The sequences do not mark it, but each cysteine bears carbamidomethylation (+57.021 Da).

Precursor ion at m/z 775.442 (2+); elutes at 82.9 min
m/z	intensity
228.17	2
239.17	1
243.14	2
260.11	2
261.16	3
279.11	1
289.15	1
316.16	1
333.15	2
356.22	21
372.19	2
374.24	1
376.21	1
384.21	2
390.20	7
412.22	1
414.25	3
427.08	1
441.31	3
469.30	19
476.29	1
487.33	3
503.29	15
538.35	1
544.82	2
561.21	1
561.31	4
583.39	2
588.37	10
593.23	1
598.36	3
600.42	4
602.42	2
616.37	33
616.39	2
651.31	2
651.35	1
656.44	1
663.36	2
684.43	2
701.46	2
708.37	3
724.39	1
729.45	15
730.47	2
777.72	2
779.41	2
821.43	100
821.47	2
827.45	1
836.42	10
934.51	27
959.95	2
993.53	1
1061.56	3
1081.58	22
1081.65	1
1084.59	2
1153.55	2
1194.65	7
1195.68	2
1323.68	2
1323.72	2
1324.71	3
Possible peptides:
- IIELFIPYFPAAR (prob. 99%)
Elemental formula: C78H116N16O17
Explained intensity: 75%
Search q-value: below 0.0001
From protein: Ribose-phosphate pyrophosphokinase (SAMN05444388_10957, A0A1M5RYJ3)
Order not shown by the fragments: P10-R13
Assignments: y7 (821.43); b5 (616.37); y8 (934.51); y9 (1081.58); b3 (356.22); b4 (469.30); b6 (729.45); int IELF (503.29); a5 (588.37); int ELF (390.20); y5 (561.31); y4 (414.25); a4 (441.31); b5-H2O (598.36); int IE (243.14); y11 (1323.72); a6 (701.46); int LFI (374.24); y6 (724.39)

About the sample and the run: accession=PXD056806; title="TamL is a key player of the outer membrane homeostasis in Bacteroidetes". Sample organism: Flavobacterium johnsoniae. Experimental condition: medium: CYE medium. Proteins were digested with trypsin. The data come from timsTOF Pro.